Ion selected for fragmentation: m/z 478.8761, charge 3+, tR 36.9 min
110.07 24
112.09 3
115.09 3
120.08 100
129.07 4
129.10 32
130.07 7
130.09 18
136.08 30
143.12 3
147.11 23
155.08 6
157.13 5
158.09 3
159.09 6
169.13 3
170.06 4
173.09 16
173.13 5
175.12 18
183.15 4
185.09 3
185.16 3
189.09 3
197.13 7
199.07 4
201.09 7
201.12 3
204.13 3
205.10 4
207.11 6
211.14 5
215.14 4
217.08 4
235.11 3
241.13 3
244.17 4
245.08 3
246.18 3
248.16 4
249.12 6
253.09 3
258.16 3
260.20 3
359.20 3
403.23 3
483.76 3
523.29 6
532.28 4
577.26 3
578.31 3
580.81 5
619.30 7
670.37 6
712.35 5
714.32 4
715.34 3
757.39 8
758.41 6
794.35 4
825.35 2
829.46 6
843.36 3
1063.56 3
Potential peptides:
* FEDTVEHDWEK [good, 90%]
Modifications: none
Formula: C64H87N15O23
Calculated monoisotopic mass: 1433.6099 Da
Bonds covered: 4 of 10
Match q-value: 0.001
Species: Oryctolagus cuniculus
Order not shown by the fragments: F1-V5, D8-E10
Interpreted peaks: F immonium (120.08), y1-H2O (129.10), H immonium (110.07), y1 (147.11), y1-NH3 (130.09), y2-NH3++ (130.07), a2 (249.12), W immonium (159.09), y5 (714.32), y6 (843.36), y4 (577.26), y6-H2O (825.35)

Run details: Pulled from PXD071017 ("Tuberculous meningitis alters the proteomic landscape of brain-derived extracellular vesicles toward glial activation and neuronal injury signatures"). The origin of the sample is Oryctolagus cuniculus. The sample: material: brain-derived extracellular vesicles. Digestion was done with trypsin. MS used: Orbitrap Exploris 240.